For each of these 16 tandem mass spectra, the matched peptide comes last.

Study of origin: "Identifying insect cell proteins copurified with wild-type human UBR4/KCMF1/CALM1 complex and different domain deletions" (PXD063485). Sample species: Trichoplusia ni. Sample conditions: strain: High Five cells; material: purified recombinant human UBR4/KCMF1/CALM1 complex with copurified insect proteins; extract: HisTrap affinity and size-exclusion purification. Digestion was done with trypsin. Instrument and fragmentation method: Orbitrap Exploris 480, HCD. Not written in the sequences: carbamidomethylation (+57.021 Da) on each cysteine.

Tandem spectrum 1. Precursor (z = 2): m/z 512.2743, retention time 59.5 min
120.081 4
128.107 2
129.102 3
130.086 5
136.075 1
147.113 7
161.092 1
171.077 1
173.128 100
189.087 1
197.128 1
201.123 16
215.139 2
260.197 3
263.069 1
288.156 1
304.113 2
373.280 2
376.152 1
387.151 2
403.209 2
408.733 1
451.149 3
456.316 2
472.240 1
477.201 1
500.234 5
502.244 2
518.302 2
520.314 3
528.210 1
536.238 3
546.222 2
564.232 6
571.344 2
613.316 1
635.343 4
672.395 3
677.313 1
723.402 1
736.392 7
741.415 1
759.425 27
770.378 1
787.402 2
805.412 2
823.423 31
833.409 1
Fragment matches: 147.113 -> y1 +K; 260.197 -> y2 +I; 373.280 -> y3 +L; 520.314 -> y4 +M[Oxidation]; 635.343 -> y5 +D; 736.392 -> y6 +T; 823.423 -> y7 +S; 201.123 -> b2 +SL; 288.156 -> b3 +S; 129.102 -> y1-18; 130.086 -> y1-17; 456.316 -> y4-64; 571.344 -> y5-64; 672.395 -> y6-64; 759.425 -> y7-64; 805.412 -> y7-18; 403.209 -> y7-18(2+); 173.128 -> a2; 161.092 -> internal-ST-28; 171.077 -> internal-ST-18; 189.087 -> internal-ST; 263.069 -> internal-DM[Oxidation]; 304.113 -> internal-STD; 376.152 -> internal-DM[Oxidation]L; 451.149 -> internal-STDM[Oxidation]; 477.201 -> internal-TDM[Oxidation]L
Match: SLSTDM[Oxidation]LIK (confidence 0.99)
Error: +2.2 ppm
Source protein: Citrate synthase (LOC113496076, A0A7E5VS57)

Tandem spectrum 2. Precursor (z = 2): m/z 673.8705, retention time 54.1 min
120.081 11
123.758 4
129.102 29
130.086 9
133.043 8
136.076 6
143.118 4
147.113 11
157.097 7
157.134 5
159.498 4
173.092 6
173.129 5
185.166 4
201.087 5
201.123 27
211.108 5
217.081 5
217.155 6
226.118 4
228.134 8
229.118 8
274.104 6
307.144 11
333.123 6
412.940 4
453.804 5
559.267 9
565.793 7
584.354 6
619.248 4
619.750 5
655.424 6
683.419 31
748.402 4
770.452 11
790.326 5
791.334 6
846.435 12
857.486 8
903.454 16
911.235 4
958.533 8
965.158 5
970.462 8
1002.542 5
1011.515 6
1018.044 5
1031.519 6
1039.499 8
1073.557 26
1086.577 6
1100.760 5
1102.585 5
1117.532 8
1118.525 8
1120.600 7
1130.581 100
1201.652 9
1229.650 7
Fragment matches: 217.155 -> y2 +VV; 228.134 -> b2 +VQ; 584.354 -> b5 +SRL; 683.419 -> b6 +V; 770.452 -> b7 +S; 857.486 -> b8 +S; 958.533 -> b9 +T; 1073.557 -> b10 +D; 1130.581 -> b11 +G; 565.793 -> b11(2+); 1229.650 -> b12 +V; 559.267 -> y6-18; 211.108 -> b2-17; 655.424 -> a6; 1102.585 -> a11; 1201.652 -> a12; 129.102 -> internal-GV-28; 157.097 -> internal-GV; 217.081 -> internal-TD; 274.104 -> internal-TDG
Match: VQSRLVSSTDGVV (confidence 0.99)
Error: +4.7 ppm
Source protein: Zinc finger protein 521-like (LOC113508877, A0A7E5X3M9)

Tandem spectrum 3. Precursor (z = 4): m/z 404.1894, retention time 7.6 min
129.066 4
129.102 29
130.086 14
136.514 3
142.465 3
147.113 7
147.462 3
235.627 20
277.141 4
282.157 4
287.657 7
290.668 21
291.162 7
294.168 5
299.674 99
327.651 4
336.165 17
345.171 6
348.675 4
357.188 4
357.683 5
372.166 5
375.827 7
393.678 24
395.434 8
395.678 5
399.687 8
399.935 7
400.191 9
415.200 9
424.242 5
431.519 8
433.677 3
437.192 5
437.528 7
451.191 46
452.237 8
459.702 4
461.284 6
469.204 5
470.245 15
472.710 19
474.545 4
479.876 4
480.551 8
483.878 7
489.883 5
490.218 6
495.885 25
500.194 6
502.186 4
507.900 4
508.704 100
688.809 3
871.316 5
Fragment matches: 147.113 -> y1 +K; 461.284 -> y4 +RAS; 299.674 -> y5(2+) +H; 357.188 -> y6(2+) +D; 129.066 -> b2 +GA; 400.191 -> b4 +RD; 336.165 -> b6(2+) +RD; 393.678 -> b7(2+) +D; 451.191 -> b8(2+) +D; 508.704 -> b9(2+) +D; 437.192 -> b11(3+) +HR; 489.883 -> b13(3+) +AS; 129.102 -> y1-18; 130.086 -> y1-17; 290.668 -> y5-18(2+); 291.162 -> y5-17(2+); 348.675 -> y6-17(2+); 327.651 -> b6-17(2+); 500.194 -> b9-17(2+); 399.687 -> parent-18(4+); 399.935 -> parent-17(4+); 294.168 -> internal-HR; 452.237 -> internal-HRAS; 502.186 -> internal-DRDD; 437.528 -> b11(3+) isotope; 490.218 -> b13(3+) isotope
Match: GARDRDDDDHRASK (confidence 0.99)
Error: -1.1 ppm
Source protein: non-specific serine/threonine protein kinase (LOC113498080, A0A7E5VZN1)

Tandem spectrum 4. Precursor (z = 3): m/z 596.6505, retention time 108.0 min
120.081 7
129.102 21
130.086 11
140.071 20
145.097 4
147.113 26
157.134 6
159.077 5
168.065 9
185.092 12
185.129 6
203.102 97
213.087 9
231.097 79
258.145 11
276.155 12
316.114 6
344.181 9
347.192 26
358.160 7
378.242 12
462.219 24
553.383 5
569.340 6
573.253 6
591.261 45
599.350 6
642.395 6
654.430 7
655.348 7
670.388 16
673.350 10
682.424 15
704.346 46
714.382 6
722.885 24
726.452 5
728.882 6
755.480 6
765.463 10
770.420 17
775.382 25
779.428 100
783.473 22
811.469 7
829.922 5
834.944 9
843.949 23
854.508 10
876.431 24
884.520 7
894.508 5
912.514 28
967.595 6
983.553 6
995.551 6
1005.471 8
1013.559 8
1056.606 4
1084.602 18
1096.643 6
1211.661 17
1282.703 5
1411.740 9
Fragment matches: 147.113 -> y1 +K; 276.155 -> y2 +E; 347.192 -> y3 +A; 462.219 -> y4 +D; 591.261 -> y5 +E; 704.346 -> y6 +I; 775.382 -> y7 +A; 876.431 -> y8 +T; 1005.471 -> y9 +E; 673.350 -> y12(2+) +RAL; 722.885 -> y13(2+) +V; 779.428 -> y14(2+) +L; 843.949 -> y15(2+) +E; 231.097 -> b2 +TE; 344.181 -> b3 +L; 599.350 -> b5 +VR; 670.388 -> b6 +A; 783.473 -> b7 +L; 912.514 -> b8 +E; 1013.559 -> b9 +T; 1084.602 -> b10 +A; 129.102 -> y1-18; 130.086 -> y1-17; 258.145 -> y2-18; 573.253 -> y5-18; 770.420 -> y14-18(2+); 834.944 -> y15-18(2+); 213.087 -> b2-18; 765.463 -> b7-18; 894.508 -> b8-18; 995.551 -> b9-18; 655.348 -> b12-17(2+); 203.102 -> a2; 642.395 -> a6; 755.480 -> a7; 884.520 -> a8; 1056.606 -> a10; 157.134 -> internal-AL-28; 185.129 -> internal-AL; 316.114 -> internal-EDA; 358.160 -> internal-IED
Match: TELVRALETAIEDAEK (confidence 0.99)
Error: -0.9 ppm
Source protein: [histone H3]-trimethyl-L-lysine(4) demethylase (LOC113495873, A0A7E5VQQ5)

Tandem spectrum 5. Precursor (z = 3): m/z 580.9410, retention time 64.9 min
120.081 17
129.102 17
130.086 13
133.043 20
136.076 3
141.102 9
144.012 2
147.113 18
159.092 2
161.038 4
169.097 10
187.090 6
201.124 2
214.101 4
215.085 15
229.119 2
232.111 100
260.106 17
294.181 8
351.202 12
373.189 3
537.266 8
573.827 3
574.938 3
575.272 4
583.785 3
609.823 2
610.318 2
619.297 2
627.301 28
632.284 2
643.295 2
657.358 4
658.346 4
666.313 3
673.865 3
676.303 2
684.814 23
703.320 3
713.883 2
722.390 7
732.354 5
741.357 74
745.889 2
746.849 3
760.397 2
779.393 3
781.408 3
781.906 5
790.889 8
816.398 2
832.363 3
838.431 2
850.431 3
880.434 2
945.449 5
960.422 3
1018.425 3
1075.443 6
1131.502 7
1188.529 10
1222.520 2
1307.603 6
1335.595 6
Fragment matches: 147.113 -> y1 +K; 294.181 -> y2 +F; 351.202 -> y3 +G; 537.266 -> y5 +GE; 666.313 -> y6 +E; 779.393 -> y7 +L; 850.431 -> y8 +A; 583.785 -> y10(2+) +CR; 627.301 -> y11(2+) +S; 684.814 -> y12(2+) +D; 741.357 -> y13(2+) +L; 790.889 -> y14(2+) +V; 260.106 -> b2 +CV; 373.189 -> b3 +L; 129.102 -> y1-18; 130.086 -> y1-17; 676.303 -> y12-17(2+); 732.354 -> y13-18(2+); 133.043 -> a1; 232.111 -> a2; 574.938 -> parent-18(3+); 201.124 -> internal-LD-28; 229.119 -> internal-LD; 120.081 -> imm(F); 575.272 -> parent-18(3+) isotope
Match: CVLDSCRALEGEGFK (confidence 0.99)
Error: +2.3 ppm
Source protein: cysteine desulfurase (LOC113493504, A0A7E5VG99)

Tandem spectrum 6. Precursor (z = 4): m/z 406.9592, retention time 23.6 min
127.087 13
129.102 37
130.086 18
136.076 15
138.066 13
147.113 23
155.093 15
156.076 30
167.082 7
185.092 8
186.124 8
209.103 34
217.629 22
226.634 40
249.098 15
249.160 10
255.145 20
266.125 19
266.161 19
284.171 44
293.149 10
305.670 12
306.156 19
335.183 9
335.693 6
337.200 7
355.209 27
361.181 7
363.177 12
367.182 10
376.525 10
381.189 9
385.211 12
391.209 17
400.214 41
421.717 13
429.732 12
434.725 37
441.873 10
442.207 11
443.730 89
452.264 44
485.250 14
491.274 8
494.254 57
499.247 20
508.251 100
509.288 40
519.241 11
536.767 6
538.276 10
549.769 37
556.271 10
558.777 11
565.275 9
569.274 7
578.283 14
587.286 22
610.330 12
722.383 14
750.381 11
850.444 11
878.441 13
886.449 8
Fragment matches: 147.113 -> y1 +K; 284.171 -> y2 +H; 355.209 -> y3 +A; 452.264 -> y4 +P; 226.634 -> y4(2+); 509.288 -> y5 +G; 255.145 -> y5(2+); 610.330 -> y6 +T; 305.670 -> y6(2+); 266.125 -> b2 +HQ; 293.149 -> b4(2+) +YR; 400.214 -> b6(2+) +LT; 886.449 -> b7 +S; 443.730 -> b7(2+); 508.251 -> b8(2+) +E; 558.777 -> b9(2+) +T; 587.286 -> b10(2+) +G; 129.102 -> y1-18; 130.086 -> y1-17; 266.161 -> y2-18; 337.200 -> y3-18; 361.181 -> y7-18(2+); 249.098 -> b2-17; 391.209 -> b6-18(2+); 434.725 -> b7-18(2+); 499.247 -> b8-18(2+); 549.769 -> b9-18(2+); 578.283 -> b10-18(2+); 209.103 -> internal-AH; 306.156 -> internal-PAH; 363.177 -> internal-GPAH; 136.076 -> imm(Y)
Match: HQYRLTSETGPAHK (confidence 0.99)
Error: -2.5 ppm
Source protein: Double-stranded RNA-binding protein Staufen homolog 2 (LOC113496517, A0A7E5VTG6)

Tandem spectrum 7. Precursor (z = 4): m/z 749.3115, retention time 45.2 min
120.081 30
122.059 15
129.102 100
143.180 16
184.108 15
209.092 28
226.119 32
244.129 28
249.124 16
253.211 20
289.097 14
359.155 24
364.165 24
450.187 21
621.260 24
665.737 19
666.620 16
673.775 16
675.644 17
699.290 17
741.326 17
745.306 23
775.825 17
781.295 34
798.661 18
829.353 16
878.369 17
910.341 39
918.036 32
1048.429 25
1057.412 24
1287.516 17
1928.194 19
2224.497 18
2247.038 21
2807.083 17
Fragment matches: 364.165 -> y3 +CGK; 621.260 -> y5 +EQ; 781.295 -> y6 +C; 910.341 -> y7 +E; 1057.412 -> y8 +F; 1048.429 -> y17(2+); 699.290 -> y17(3+); 244.129 -> b2 +DK; 359.155 -> b3 +D; 450.187 -> b8(2+); 129.102 -> y1-18; 226.119 -> b2-18; 120.081 -> imm(F)
Match: DKDTAACHVMNEHAQQTFECEQCGK (confidence 0.90)
Error: +0.3 ppm
Source protein: Zinc finger protein 77-like (LOC113497930, A0A7E5VZM4)

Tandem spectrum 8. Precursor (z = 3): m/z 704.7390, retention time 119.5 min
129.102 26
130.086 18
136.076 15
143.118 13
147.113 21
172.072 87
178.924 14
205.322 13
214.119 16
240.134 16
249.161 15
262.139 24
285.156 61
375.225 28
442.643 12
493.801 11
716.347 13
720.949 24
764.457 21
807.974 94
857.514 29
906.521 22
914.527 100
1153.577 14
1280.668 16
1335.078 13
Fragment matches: 147.113 -> y1 +K; 262.139 -> y2 +D; 375.225 -> y3 +L; 720.949 -> y12(2+); 764.457 -> y13(2+) +S; 807.974 -> y14(2+) +S; 857.514 -> y15(2+) +V; 914.527 -> y16(2+) +N; 172.072 -> b2 +NG; 285.156 -> b3 +I; 129.102 -> y1-18; 130.086 -> y1-17; 214.119 -> internal-NV
Match: NGINVSSIRIQILESILDK (confidence 0.99)
Error: +0.1 ppm
Source protein: Uncharacterized protein LOC113496305 (LOC113496305, A0A7E5VSC8)

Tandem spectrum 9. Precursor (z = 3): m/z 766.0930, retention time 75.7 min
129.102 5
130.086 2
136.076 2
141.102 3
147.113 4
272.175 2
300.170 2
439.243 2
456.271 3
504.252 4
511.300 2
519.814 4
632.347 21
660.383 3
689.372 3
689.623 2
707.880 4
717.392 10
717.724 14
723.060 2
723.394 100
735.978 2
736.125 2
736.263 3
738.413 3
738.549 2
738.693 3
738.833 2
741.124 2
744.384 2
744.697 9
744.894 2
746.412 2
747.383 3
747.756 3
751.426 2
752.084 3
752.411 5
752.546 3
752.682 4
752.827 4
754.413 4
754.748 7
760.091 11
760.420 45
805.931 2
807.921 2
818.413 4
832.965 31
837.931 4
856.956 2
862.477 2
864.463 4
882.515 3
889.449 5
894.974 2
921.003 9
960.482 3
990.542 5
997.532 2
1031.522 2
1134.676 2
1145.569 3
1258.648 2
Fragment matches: 147.113 -> y1 +K; 632.347 -> y6; 818.413 -> y8 +AD; 889.449 -> y9 +A; 960.482 -> y10 +A; 1031.522 -> y11 +A; 1145.569 -> y12 +N; 1258.648 -> y13 +L; 707.880 -> y14(2+) +R; 807.921 -> y16(2+) +AE; 864.463 -> y17(2+) +L; 921.003 -> y18(2+) +L; 300.170 -> b2 +LW; 456.271 -> b3 +R; 882.515 -> b7; 519.814 -> b8(2+) +R; 832.965 -> b15(2+); 997.532 -> b19(2+); 129.102 -> y1-18; 130.086 -> y1-17; 990.542 -> y19-17(2+); 439.243 -> b3-17; 511.300 -> b8-17(2+); 1134.676 -> b9-17; 660.383 -> b11-17(2+); 272.175 -> a2; 760.091 -> parent-18(3+); 760.420 -> parent-17(3+)
Match: LWRLLAERLNAAAADSNGARK (confidence 0.99)
Error: +0.5 ppm
Source protein: Regulatory protein zeste (LOC113498421, A0A7E5W0Y7)

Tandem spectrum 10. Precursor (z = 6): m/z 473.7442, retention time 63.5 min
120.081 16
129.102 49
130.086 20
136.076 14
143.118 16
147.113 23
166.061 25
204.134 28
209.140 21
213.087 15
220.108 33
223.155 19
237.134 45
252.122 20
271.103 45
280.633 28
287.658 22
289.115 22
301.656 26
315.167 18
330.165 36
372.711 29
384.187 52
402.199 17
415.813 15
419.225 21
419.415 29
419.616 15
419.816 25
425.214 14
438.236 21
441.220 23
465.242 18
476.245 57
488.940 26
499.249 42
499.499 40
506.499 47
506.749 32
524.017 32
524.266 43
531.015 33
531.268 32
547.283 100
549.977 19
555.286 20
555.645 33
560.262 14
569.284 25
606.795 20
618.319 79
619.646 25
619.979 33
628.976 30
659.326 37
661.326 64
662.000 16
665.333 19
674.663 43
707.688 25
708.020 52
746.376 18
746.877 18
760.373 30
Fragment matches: 147.113 -> y1 +K; 204.134 -> y2 +G; 419.225 -> y4 +SQ; 476.245 -> y5 +G; 547.283 -> y6 +A; 618.319 -> y7 +A; 237.134 -> b2 +VH; 465.242 -> b4 +ID; 301.656 -> b5(2+) +H; 659.326 -> b6 +G; 330.165 -> b6(2+); 662.000 -> b16(3+); 707.688 -> b17(3+) +H; 129.102 -> y1-18; 130.086 -> y1-17; 315.167 -> y3-17; 402.199 -> y4-17; 209.140 -> a2; 120.081 -> imm(F); 136.076 -> imm(Y); 708.020 -> b17(3+) isotope
Match: VHIDHGIPDFDRRYVYHVAAGSQGK (confidence 0.99)
Error: +2.0 ppm
Source protein: Disks large homolog 5 (LOC113497825, A0A7E5VZ57)

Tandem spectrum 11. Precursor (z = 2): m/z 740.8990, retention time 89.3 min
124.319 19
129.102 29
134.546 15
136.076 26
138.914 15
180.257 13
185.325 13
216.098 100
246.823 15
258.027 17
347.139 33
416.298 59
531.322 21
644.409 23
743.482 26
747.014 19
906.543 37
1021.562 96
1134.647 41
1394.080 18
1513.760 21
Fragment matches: 416.298 -> y3 +IRK; 531.322 -> y4 +D; 644.409 -> y5 +I; 743.482 -> y6 +V; 906.543 -> y7 +Y; 1021.562 -> y8 +D; 1134.647 -> y9 +I; 216.098 -> b2 +TN; 347.139 -> b3 +M; 129.102 -> y1-18; 136.076 -> imm(Y)
Match: TNMIDYVIDIRK (confidence 0.90)
Error: +5.3 ppm
Source protein: Eukaryotic translation initiation factor 3 subunit E (LOC113502235, A0A7E5WFR3)

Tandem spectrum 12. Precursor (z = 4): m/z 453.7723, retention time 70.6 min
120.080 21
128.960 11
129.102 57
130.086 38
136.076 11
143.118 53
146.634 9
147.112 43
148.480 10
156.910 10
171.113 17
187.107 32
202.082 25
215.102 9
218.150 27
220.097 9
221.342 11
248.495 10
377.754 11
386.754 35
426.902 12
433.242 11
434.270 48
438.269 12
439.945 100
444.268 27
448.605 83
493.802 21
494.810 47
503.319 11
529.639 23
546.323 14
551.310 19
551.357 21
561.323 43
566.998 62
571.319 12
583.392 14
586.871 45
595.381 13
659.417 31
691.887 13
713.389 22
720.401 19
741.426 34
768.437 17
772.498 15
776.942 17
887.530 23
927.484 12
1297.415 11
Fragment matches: 147.112 -> y1 +K; 218.150 -> y2 +A; 659.417 -> y6; 772.498 -> y7 +L; 386.754 -> y7(2+); 887.530 -> y8 +D; 444.268 -> y8(2+); 493.802 -> y9(2+) +V; 551.310 -> y10(2+) +D; 566.998 -> y15(3+); 583.392 -> b5; 129.102 -> y1-18; 130.086 -> y1-17
Match: ILRVTQDVDLSRVVAK (confidence 0.99)
Error: -1.5 ppm
Source protein: histone acetyltransferase (LOC113503955, A0A7E5WP24)

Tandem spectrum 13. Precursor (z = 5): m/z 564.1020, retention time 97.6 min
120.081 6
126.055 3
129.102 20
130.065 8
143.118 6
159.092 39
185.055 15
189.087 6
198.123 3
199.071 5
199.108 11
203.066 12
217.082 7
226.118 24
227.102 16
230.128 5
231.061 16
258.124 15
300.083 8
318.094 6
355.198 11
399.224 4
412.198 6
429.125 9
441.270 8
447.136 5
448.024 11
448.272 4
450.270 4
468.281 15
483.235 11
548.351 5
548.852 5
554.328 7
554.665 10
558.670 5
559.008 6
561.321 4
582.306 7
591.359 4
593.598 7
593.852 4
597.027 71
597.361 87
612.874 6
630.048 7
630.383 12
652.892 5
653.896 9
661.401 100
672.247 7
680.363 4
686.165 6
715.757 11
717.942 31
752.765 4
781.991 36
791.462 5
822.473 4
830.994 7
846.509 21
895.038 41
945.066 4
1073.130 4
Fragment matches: 548.351 -> y9(2+); 612.874 -> y10(2+) +E; 661.401 -> y11(2+) +P; 441.270 -> y11(3+); 717.942 -> y12(2+) +L; 781.991 -> y13(2+) +K; 846.509 -> y14(2+) +E; 895.038 -> y15(2+) +P; 597.027 -> y15(3+); 630.048 -> y16(3+) +V; 1073.130 -> y18(2+) +WA; 715.757 -> y18(3+); 231.061 -> b2 +DD; 318.094 -> b3 +S; 447.136 -> b4 +E; 672.247 -> b6 +PQ; 129.102 -> y1-18; 652.892 -> y11-17(2+); 300.083 -> b3-18; 429.125 -> b4-18; 203.066 -> a2; 189.087 -> internal-SE-28; 198.123 -> internal-PQ-28; 199.071 -> internal-SE-18; 199.108 -> internal-EP-28; 217.082 -> internal-SE; 226.118 -> internal-PQ; 227.102 -> internal-EP; 230.128 -> internal-WA-28; 258.124 -> internal-WA; 355.198 -> internal-PEK; 412.198 -> internal-PQW; 468.281 -> internal-PEKL; 483.235 -> internal-PQWA; 582.306 -> internal-PQWAV; 159.092 -> imm(W); 548.852 -> y9(2+) isotope; 597.361 -> y15(3+) isotope; 630.383 -> y16(3+) isotope
Match: DDSEPQWAVPEKLPEIIPRIAREK (confidence 0.99)
Error: -4.7 ppm
Source protein: Kinesin-like protein KIF20B isoform X1 (LOC113499871, A0A7E5W7P1)

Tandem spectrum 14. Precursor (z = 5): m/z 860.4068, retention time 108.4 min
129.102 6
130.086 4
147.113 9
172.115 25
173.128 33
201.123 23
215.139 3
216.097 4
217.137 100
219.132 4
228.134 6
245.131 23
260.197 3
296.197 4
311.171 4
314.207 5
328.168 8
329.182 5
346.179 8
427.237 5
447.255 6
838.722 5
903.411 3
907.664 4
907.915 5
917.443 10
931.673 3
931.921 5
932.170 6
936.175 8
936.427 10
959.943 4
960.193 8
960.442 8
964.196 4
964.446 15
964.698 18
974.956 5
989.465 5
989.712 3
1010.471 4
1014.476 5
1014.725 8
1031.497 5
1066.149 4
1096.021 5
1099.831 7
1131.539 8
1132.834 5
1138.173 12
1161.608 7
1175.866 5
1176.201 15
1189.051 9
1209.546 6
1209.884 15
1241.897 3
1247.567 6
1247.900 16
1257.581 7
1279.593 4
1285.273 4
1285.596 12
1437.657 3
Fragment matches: 147.113 -> y1 +K; 447.255 -> y4 +NSV; 917.443 -> y16(2+); 974.956 -> y17(2+) +D; 1031.497 -> y18(2+) +L; 1096.021 -> y19(2+) +E; 1131.539 -> y20(2+) +A; 1189.051 -> y21(2+) +D; 1257.581 -> y22(2+) +H; 838.722 -> y22(3+); 1066.149 -> y28(3+); 1099.831 -> y29(3+) +T; 1138.173 -> y30(3+) +D; 1175.866 -> y31(3+) +I; 1209.546 -> y32(3+) +T; 1247.567 -> y33(3+) +N; 245.131 -> b2 +MI; 346.179 -> b3 +T; 129.102 -> y1-18; 130.086 -> y1-17; 328.168 -> b3-18; 427.237 -> b4-18; 217.137 -> a2; 173.128 -> internal-TV-28; 201.123 -> internal-TV; 215.139 -> internal-IT; 216.097 -> internal-NT; 228.134 -> internal-LN; 296.197 -> internal-ITV-18; 311.171 -> internal-LNT-18; 314.207 -> internal-ITV; 329.182 -> internal-LNT; 1176.201 -> y31(3+) isotope; 1209.884 -> y32(3+) isotope; 1247.900 -> y33(3+) isotope
Match: MITVLNTIDTGHEDMIHDAELDYYGLRLATCSSDNSVK (confidence 0.90)
Error: -0.0 ppm
Source protein: Protein SEC13 homolog (LOC113505023, A0A7E5WRE9)

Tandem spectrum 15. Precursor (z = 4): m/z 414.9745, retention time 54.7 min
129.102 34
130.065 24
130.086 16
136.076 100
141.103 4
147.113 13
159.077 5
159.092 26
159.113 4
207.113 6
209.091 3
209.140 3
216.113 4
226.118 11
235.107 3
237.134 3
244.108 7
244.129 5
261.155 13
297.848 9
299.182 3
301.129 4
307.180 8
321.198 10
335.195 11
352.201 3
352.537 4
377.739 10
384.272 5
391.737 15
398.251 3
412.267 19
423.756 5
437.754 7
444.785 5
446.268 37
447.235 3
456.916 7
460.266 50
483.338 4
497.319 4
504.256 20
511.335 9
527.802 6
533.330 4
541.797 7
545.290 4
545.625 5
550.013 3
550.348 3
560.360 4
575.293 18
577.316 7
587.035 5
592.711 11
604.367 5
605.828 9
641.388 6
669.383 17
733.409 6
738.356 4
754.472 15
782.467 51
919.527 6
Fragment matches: 147.113 -> y1 +K; 261.155 -> y2 +N; 447.235 -> y3 +W; 504.256 -> y4 +G; 575.293 -> y5 +A; 738.356 -> y6 +Y; 237.134 -> b2 +HV; 669.383 -> b5 +RYL; 335.195 -> b5(2+); 782.467 -> b6 +I; 391.737 -> b6(2+); 919.527 -> b7 +H; 460.266 -> b7(2+); 307.180 -> b7(3+); 541.797 -> b8(2+) +Y; 577.316 -> b9(2+) +A; 605.828 -> b10(2+) +G; 129.102 -> y1-18; 130.086 -> y1-17; 244.129 -> y2-17; 209.140 -> a2; 641.388 -> a5; 754.472 -> a6; 207.113 -> internal-YA-28; 216.113 -> internal-GW-28; 235.107 -> internal-YA; 244.108 -> internal-GW; 301.129 -> internal-HY; 136.076 -> imm(Y); 159.092 -> imm(W)
Match: HVRYLIHYAGWNK (confidence 0.99)
Error: +0.2 ppm
Source protein: Mortality factor 4-like protein 1 (LOC113503616, A0A7E5WM95)

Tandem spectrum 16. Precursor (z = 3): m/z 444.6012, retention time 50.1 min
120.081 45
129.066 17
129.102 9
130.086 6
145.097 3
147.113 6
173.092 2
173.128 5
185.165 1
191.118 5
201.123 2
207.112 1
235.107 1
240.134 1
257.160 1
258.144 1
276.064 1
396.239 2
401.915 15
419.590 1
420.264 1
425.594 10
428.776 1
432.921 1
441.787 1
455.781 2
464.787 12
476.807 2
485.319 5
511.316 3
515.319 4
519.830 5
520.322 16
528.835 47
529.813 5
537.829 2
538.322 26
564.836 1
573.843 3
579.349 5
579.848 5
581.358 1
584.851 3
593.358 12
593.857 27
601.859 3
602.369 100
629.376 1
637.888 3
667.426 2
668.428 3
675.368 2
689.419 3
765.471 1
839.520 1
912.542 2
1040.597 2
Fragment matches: 147.113 -> y1 +K; 428.776 -> y7(2+); 485.319 -> y8(2+) +I; 528.835 -> y9(2+) +S; 602.369 -> y10(2+) +F; 401.915 -> y10(3+); 637.888 -> y11(2+) +A; 425.594 -> y11(3+); 129.066 -> b2 +GA; 129.102 -> y1-18; 130.086 -> y1-17; 257.160 -> y2-18; 258.144 -> y2-17; 839.520 -> y7-17; 420.264 -> y7-17(2+); 476.807 -> y8-17(2+); 519.830 -> y9-18(2+); 520.322 -> y9-17(2+); 593.857 -> y10-17(2+); 629.376 -> y11-17(2+); 1040.597 -> b10-17; 173.128 -> internal-SI-28; 201.123 -> internal-SI; 207.112 -> internal-FS-28; 235.107 -> internal-FS; 120.081 -> imm(F)
Match: GAFSIVRRAVQK (confidence 0.99)
Error: -1.2 ppm
Source protein: calcium/calmodulin-dependent protein kinase (LOC113502491, A0A7E5WIA4)